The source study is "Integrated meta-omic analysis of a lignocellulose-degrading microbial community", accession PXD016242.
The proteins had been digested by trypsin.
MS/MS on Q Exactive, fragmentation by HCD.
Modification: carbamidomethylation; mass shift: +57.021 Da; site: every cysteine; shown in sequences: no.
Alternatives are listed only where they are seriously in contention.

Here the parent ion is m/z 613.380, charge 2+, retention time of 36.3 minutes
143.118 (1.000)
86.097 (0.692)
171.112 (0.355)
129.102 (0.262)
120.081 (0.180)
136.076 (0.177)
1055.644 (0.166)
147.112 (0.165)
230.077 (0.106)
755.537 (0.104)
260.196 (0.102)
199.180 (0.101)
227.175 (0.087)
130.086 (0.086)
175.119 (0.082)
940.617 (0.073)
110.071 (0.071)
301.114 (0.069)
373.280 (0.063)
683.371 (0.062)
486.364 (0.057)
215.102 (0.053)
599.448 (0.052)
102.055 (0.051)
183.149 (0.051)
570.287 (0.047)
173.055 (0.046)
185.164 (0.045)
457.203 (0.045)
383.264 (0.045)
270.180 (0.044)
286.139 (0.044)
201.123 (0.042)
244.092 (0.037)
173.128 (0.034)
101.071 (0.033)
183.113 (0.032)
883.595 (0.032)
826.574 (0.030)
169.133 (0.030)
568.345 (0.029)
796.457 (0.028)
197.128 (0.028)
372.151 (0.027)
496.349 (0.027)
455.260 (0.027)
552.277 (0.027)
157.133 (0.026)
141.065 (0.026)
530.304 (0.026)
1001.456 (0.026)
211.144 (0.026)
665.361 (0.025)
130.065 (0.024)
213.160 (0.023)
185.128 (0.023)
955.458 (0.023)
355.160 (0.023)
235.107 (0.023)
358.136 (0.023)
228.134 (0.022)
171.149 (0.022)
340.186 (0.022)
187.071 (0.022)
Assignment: AVDGGAGVLLIIK
P(correct): 0.99
Competing matches: none
PTMs: none
Chemical formula: C56H100N14O16
Share of listed intensity explained: 72%
Taxon: Tepidanaerobacter acetatoxydans
Precursor neutral mass: 1224.745 Da
Peak assignments:
143.118 (1.000) "a2"
86.097 (0.692) "imm. L/I"
171.112 (0.355) "b2"
129.102 (0.262) "y1-H2O"
120.081 (0.180) "n/a"
136.076 (0.177) "n/a"
1055.644 (0.166) "y11"
147.112 (0.165) "y1"
230.077 (0.106) "int(DGG)"
755.537 (0.104) "y7"
260.196 (0.102) "y2"
199.180 (0.101) "int(LL-CO)"
227.175 (0.087) "int(LL)"
130.086 (0.086) "y1-NH3"
175.119 (0.082) "n/a"
940.617 (0.073) "y10"
110.071 (0.071) "n/a"
301.114 (0.069) "int(DGGA)"
373.280 (0.063) "y3"
683.371 (0.062) "n/a"
486.364 (0.057) "y4"
215.102 (0.053) "int(VD)"
599.448 (0.052) "y5"
102.055 (0.051) "n/a"
183.149 (0.051) "n/a"
570.287 (0.047) "n/a"
173.055 (0.046) "int(DG)"
185.164 (0.045) "int(VL-CO)"
457.203 (0.045) "n/a"
383.264 (0.045) "int(GVLL)"
270.180 (0.044) "int(GVL)"
286.139 (0.044) "b3"
201.123 (0.042) "n/a"
244.092 (0.037) "n/a"
173.128 (0.034) "n/a"
101.071 (0.033) "n/a"
183.113 (0.032) "n/a"
883.595 (0.032) "y9"
826.574 (0.030) "y8"
169.133 (0.030) "n/a"
568.345 (0.029) "n/a"
796.457 (0.028) "n/a"
197.128 (0.028) "n/a"
372.151 (0.027) "n/a"
496.349 (0.027) "n/a"
455.260 (0.027) "n/a"
552.277 (0.027) "n/a"
157.133 (0.026) "n/a"
141.065 (0.026) "n/a"
530.304 (0.026) "n/a"
1001.456 (0.026) "n/a"
211.144 (0.026) "n/a"
665.361 (0.025) "n/a"
130.065 (0.024) "n/a"
213.160 (0.023) "int(VL)"
185.128 (0.023) "n/a"
955.458 (0.023) "n/a"
355.160 (0.023) "n/a"
235.107 (0.023) "n/a"
358.136 (0.023) "n/a"
228.134 (0.022) "int(AGV)"
171.149 (0.022) "n/a"
340.186 (0.022) "n/a"
187.071 (0.022) "n/a"